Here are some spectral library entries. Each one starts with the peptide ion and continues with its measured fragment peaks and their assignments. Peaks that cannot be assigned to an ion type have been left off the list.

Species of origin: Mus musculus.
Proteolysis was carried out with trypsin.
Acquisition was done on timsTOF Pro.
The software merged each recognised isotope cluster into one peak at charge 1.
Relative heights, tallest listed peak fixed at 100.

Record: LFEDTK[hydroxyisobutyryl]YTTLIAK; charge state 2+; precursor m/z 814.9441
(1628.88,100.0) p,
(1368.73,29.5) y11,
(809.48,15.9) y7,
(1239.68,8.7) y10,
(646.41,6.8) y6,
(606.28,6.5) b5,
(1124.67,6.0) y9,
(1023.62,4.6) y8,
(792.42,3.7) a6,
(261.16,2.7) b2,
(545.36,2.6) y5,
(820.41,2.4) b6,
(390.20,2.3) b3,
(346.12,2.1) internal-EDT,
(505.23,1.6) b4,
(803.38,1.6) b6-NH3,
(578.28,1.4) a5,
(983.47,1.4) b7,
(1298.65,1.3) b10,
(749.88,1.1) y12-NH3^2,
(611.34,1.1) y10-H2O^2,
(1280.64,1.0) b10-H2O,
(749.41,1.0) y12-H2O^2
Estimated probability: 90%

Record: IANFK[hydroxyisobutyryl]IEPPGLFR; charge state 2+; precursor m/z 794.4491
(1587.88,100.0) p,
(686.40,65.7) y6,
(928.52,37.1) y8,
(815.44,36.7) y7,
(902.50,20.0) b7,
(660.37,19.8) b5,
(1142.65,15.3) y9,
(773.46,10.4) b6,
(589.33,9.5) internal-NFK[hydroxyisobutyryl]I,
(547.29,9.1) internal-ANFK[hydroxyisobutyryl],
(702.39,8.1) y11^2,
(299.17,7.2) b3,
(475.29,6.3) internal-FK[hydroxyisobutyryl]I,
(1474.80,4.5) y12,
(645.36,4.4) y10^2,
(885.47,4.3) b7-NH3,
(643.34,3.0) b5-NH3,
(745.46,2.8) a6,
(642.35,2.4) b5-H2O,
(492.29,2.4) y4,
(328.22,2.1) internal-K[hydroxyisobutyryl]I,
(446.24,1.8) b4
Estimated probability: 90%

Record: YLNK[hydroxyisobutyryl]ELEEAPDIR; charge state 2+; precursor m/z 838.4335
(829.41,100.0) y7,
(700.36,86.7) y6,
(571.32,81.6) y5,
(1071.53,62.8) y9,
(942.49,59.4) y8,
(500.28,58.0) y4,
(1176.58,55.4) b9,
(605.34,51.2) b4,
(829.92,46.9) p-NH3^2,
(1105.54,35.0) b8,
(734.37,31.3) b5,
(847.47,28.3) b6,
(1285.66,22.8) y10,
(717.35,22.2) b5-NH3
Estimated probability: 90%

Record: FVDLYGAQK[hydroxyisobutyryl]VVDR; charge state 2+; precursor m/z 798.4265
(1595.84,100.0) p,
(958.53,68.6) y8,
(1121.60,43.6) y9,
(638.32,18.9) b5,
(1349.71,18.0) y11,
(362.17,17.5) b3,
(830.47,17.0) y6,
(475.26,15.8) b4,
(702.41,13.3) y5,
(610.32,12.5) a5,
(901.51,12.2) y7,
(447.26,10.3) a4,
(1234.68,8.6) y10,
(766.38,8.0) b7,
(488.28,7.0) y4,
(389.21,7.0) y3,
(695.34,5.5) b6,
(894.44,4.5) b8,
(392.18,3.7) internal-DLY,
(1207.64,3.4) b10,
(1108.57,2.7) b9,
(290.15,2.3) y2,
(1332.68,2.3) y11-NH3,
(491.25,2.1) internal-VDLY,
(247.14,1.9) b2,
(219.15,1.8) a2,
(941.50,1.7) y8-NH3,
(1306.72,1.3) b11,
(1448.78,1.1) y12
Estimated probability: 90%

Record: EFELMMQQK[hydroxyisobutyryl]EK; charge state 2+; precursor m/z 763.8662
(1526.73,100.0) p,
(877.45,49.8) y6,
(1008.48,44.1) y7,
(746.40,31.9) y5,
(1121.57,25.0) y8,
(618.35,18.1) y4,
(519.25,16.4) b4,
(406.16,14.8) b3,
(501.23,14.6) b4-H2O,
(650.29,14.4) b5,
(1250.61,13.4) y9,
(632.27,11.4) b5-H2O,
(490.29,9.3) y3,
(388.15,8.6) b3-H2O,
(729.38,6.0) y5-NH3,
(860.42,5.1) y6-NH3,
(781.33,4.7) b6,
(909.39,4.7) b7,
(1037.45,3.4) b8,
(601.32,3.0) y4-NH3,
(1397.68,2.6) y10,
(491.25,2.2) a4,
(622.29,2.1) a5,
(277.12,2.1) b2,
(249.12,2.1) a2,
(1104.54,1.6) y8-NH3,
(859.43,1.5) y6-H2O,
(276.16,1.5) y2,
(991.45,1.4) y7-NH3,
(600.33,1.3) y4-H2O,
(259.11,1.1) b2-H2O,
(505.22,1.0) internal-ELMM
Estimated probability: 90%